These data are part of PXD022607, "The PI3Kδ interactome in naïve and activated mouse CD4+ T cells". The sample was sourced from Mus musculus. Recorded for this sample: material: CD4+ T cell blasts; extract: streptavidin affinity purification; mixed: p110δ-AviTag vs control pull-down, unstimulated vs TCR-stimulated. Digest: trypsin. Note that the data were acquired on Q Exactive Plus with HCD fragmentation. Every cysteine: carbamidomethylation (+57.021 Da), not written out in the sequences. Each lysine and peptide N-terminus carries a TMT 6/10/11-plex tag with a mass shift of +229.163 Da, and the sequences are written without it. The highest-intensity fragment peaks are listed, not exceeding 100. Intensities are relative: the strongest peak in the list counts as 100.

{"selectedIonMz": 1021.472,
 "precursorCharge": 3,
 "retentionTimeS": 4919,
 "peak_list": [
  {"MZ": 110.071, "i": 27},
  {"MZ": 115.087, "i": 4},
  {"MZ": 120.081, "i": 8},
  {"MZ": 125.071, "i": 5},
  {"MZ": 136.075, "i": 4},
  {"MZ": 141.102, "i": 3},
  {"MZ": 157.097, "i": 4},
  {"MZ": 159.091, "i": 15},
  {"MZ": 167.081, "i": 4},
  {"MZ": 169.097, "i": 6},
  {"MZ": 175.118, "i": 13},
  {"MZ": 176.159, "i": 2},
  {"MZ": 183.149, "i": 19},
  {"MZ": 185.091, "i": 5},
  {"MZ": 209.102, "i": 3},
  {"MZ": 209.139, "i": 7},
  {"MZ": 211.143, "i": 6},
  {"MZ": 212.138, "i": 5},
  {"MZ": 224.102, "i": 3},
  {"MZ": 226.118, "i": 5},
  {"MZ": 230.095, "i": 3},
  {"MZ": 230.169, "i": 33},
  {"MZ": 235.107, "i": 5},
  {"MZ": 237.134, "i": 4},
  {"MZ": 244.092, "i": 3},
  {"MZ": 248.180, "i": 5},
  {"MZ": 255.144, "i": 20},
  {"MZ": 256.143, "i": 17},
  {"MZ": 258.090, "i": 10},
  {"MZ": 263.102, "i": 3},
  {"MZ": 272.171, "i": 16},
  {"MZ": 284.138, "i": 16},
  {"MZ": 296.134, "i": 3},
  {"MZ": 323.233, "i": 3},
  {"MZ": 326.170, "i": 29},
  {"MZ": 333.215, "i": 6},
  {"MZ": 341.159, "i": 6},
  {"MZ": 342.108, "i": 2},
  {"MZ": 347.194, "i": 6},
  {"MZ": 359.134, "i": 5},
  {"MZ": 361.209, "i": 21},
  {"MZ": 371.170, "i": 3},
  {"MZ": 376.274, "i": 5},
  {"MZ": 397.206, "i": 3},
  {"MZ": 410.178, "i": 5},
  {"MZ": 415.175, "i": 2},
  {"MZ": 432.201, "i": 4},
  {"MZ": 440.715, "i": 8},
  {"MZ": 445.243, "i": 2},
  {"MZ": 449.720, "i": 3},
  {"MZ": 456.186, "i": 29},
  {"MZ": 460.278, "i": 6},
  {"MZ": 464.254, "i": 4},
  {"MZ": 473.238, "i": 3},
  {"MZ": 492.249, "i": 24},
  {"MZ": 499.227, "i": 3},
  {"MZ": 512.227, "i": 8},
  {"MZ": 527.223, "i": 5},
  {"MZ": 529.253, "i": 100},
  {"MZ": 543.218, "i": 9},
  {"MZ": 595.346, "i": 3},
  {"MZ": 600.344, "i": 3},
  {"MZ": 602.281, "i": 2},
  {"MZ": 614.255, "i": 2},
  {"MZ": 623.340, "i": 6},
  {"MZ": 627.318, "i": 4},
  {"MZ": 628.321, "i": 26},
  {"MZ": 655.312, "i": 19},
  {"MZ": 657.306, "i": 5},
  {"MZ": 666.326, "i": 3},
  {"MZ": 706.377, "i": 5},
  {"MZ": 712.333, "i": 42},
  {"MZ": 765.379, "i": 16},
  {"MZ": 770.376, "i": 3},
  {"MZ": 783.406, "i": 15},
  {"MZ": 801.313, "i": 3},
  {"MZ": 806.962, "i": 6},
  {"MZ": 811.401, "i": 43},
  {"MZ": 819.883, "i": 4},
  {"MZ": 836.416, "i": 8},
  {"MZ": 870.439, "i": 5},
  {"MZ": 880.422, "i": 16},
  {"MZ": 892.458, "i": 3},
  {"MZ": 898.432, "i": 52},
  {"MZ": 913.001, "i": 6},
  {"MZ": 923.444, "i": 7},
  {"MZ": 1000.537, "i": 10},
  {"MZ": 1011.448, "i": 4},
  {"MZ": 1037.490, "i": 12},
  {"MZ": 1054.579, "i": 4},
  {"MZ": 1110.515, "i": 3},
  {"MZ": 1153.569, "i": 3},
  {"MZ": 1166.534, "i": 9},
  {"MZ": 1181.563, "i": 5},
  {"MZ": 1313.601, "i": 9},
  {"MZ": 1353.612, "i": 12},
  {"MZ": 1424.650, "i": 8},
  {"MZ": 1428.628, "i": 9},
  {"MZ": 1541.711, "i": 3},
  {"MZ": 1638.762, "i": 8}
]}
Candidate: MMYGVSPWGDAPIDFENSAHVPCPR
ID confidence: 0.99
Calculated mass: 3061.4088 Da; Backbone bonds with an ion: 22 of 24; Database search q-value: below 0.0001; From protein: Acetyl-CoA carboxylase 1 (Acaca, Q5SWU9); Protein positions: 477-501; Species: Mus musculus; Order not shown by the fragments: P7-W8, G9-D10
Ion assignments: 110.071 (imm(H)); 120.081 (imm(F)); 136.075 (imm(Y)); 141.102 (int AP-CO); 157.097 (int GV); 159.091 (imm(W)); 167.081 (int SP-H2O); 169.097 (int AP); 175.118 (y1); 183.149 (int PI-CO); 185.091 (int SP); 209.102 (int AH); 209.139 (int HV-CO); 211.143 (int PI); 230.095 (int PC-CO); 230.169 (cleaved tag); 235.107 (int DF-CO); 237.134 (int HV); 244.092 (int EN); 255.144 (y2-NH3); 256.143 (int PW-CO); 258.090 (int PC); 263.102 (int DF); 272.171 (y2); 284.138 (int PW); 296.134 (int SAH); 326.170 (int PID); 333.215 (a1); 341.159 (int PWG); 359.134 (int WGD); 361.209 (b1); 371.170 (int SPW); 397.206 (int DAPI); 410.178 (int NSAH); 415.175 (y3-NH3); 432.201 (y3); 456.186 (int PWGD); 464.254 (a2); 473.238 (int PIDF); 492.249 (b2); 512.227 (y4-NH3); 527.223 (int PWGDA); 529.253 (y4); 602.281 (int PIDFE); 627.318 (a3); 628.321 (y5); 655.312 (b3); 657.306 (y11(2+)); 712.333 (b4); 765.379 (y6); 783.406 (a5); 811.401 (b5); 819.883 (y14(2+)); 836.416 (y7); 870.439 (a6); 880.422 (b6-H2O); 898.432 (b6); 923.444 (y8); 1037.490 (y9); 1153.569 (a8); 1166.534 (y10); 1181.563 (b8); 1313.601 (y11); 1353.612 (b10); 1424.650 (b11); 1428.628 (y12); 1541.711 (y13); 1638.762 (y14)